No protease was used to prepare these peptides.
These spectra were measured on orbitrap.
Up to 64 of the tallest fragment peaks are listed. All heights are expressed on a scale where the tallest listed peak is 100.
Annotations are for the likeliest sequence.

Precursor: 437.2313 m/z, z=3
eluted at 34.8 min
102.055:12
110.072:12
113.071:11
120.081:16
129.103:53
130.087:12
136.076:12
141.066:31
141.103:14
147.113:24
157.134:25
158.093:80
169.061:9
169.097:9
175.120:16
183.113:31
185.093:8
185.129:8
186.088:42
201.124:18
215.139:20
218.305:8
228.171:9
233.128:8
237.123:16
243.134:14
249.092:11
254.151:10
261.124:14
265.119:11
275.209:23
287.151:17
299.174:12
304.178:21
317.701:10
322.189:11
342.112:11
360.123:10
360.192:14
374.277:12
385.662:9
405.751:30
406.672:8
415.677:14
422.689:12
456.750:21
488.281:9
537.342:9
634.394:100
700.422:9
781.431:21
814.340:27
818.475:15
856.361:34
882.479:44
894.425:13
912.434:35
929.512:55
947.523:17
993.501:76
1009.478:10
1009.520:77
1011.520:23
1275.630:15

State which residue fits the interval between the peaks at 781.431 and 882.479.
Difference 101.048, in line with threonine (T) (residue mass 101.048).

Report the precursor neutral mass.
1308.672 Da, found by subtracting 1.00728 from the m/z and multiplying the difference by 3.

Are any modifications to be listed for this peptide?
Yes. The peptide carries the following: oxidation on M6.

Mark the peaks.
y1 (147.113), y2 (275.209), y3 (374.277), y4 (537.342), y5 (634.394), y5++ (317.701), y6 (781.431), y7 (882.479), y8 (1011.520), b2 (186.088), b3 (299.174), y1-H2O (129.103), y1-NH3 (130.087), y7-CH4SO (818.475), y8-CH4SO (947.523), b2-NH3 (169.061), a2 (158.093), int. PYV (360.192), immonium E (102.055), immonium Y (136.076)

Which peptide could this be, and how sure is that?
1) NAIETM[Oxidation]PYVKK (99%)

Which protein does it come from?
Ribonucleoside-diphosphate reductase subunit M2 B (RRM2B, Q7LG56), residues 157 to 167.

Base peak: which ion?
m/z 634.394, ion y5, the last 5 residues (PYVKK), charge 1+.